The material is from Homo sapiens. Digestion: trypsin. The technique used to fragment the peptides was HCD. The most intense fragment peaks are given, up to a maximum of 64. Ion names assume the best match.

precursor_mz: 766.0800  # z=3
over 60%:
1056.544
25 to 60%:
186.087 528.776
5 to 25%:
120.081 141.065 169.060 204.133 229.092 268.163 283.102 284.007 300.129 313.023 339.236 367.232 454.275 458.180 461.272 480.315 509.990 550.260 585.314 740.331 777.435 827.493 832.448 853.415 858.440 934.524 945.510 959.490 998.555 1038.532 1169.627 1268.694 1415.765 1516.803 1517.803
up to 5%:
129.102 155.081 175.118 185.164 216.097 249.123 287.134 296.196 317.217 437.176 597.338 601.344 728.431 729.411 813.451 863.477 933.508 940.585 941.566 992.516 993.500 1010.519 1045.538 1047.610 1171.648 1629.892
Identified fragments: 120.08 = imm. F; 129.10 = y1-H2O; 155.08 = internal PG; 169.06 = b2-NH3; 186.09 = b2; 204.13 = y2; 249.12 = internal TF; 268.16 = internal PGI; 283.10 = b3-H2O; 317.22 = y3; 367.23 = internal PGIV; 437.18 = b5-H2O; 454.28 = y4; 461.27 = internal VLTF; 480.32 = internal PGIVL; 528.78 = y9++; 550.26 = b6-H2O; 585.31 = y10++; 601.34 = y5; 740.33 = internal PTEQFH; 858.44 = y7; 959.49 = y8; 998.56 = y18++; 1010.52 = b10-H2O; 1038.53 = y9-H2O; 1056.54 = y9; 1169.63 = y10; 1268.69 = y11; 1415.77 = y12; 1516.80 = y13; 1517.80 = y13 M+1; 1629.89 = y14
Leading candidate: ANN(deam)PGIVLTFVLPTEQFHLGK
Match confidence: 0.80
Also possible: ANNPGIVLTFVLPTEQFHLGK as its M+1 isotope 0.15
Species: Homo sapiens
Measured neutral mass: 2295.218 Da